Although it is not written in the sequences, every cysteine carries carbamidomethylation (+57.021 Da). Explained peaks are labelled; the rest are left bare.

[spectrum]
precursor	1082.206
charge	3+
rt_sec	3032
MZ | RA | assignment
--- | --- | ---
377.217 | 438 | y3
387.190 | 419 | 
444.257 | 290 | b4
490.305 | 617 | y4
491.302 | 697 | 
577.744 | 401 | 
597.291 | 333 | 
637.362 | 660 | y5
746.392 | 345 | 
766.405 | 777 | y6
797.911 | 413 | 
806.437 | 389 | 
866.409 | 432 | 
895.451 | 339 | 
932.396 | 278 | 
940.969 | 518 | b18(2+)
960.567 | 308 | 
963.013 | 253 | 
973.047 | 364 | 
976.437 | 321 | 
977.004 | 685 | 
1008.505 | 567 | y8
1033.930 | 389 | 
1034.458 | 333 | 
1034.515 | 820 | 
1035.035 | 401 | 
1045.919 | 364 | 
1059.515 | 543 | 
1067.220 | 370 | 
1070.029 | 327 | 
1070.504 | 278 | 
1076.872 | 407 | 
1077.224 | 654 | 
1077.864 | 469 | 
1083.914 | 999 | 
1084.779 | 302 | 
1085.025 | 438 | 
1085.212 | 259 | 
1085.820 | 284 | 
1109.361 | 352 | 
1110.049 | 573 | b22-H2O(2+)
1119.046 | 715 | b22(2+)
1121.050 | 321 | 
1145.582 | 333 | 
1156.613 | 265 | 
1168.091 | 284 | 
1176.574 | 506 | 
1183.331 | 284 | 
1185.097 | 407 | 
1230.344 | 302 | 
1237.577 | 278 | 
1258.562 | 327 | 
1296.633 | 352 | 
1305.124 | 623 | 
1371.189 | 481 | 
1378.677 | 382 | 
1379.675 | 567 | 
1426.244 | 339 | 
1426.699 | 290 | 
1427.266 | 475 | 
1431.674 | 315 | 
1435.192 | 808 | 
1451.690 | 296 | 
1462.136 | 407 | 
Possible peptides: {"STRVPSSYGAGELLDFSLADAVNQEFLTTR": "uncertain, 60%"}
Neutral mass: 3243.596 Da

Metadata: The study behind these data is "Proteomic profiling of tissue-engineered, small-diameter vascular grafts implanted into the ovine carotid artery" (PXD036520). This one is from Ovis aries. The peptides result from digestion with trypsin. Recorded on timsTOF Pro.